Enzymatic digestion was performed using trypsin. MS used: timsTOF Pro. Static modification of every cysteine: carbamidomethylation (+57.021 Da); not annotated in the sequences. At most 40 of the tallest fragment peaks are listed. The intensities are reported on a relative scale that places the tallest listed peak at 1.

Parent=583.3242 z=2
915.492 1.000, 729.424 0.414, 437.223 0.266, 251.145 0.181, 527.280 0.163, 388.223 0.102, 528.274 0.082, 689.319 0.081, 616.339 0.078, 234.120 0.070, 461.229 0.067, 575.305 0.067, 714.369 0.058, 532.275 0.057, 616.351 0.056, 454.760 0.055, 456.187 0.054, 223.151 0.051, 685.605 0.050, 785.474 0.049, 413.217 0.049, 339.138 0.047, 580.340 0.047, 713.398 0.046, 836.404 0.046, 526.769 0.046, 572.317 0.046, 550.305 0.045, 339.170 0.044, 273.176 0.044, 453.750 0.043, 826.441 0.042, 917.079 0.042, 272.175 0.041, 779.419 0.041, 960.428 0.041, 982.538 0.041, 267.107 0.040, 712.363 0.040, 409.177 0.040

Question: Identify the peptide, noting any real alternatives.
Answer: LHWLLDNVR
Chance of being right: 99%
Close rivals: n/a

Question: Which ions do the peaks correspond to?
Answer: 223.151 -> a2; 251.145 -> b2; 388.223 -> y3; 437.223 -> b3; 526.769 -> y8^2+; 528.274 -> internal-WLLD; 550.305 -> b4; 616.339 -> y5; 729.424 -> y6; 915.492 -> y7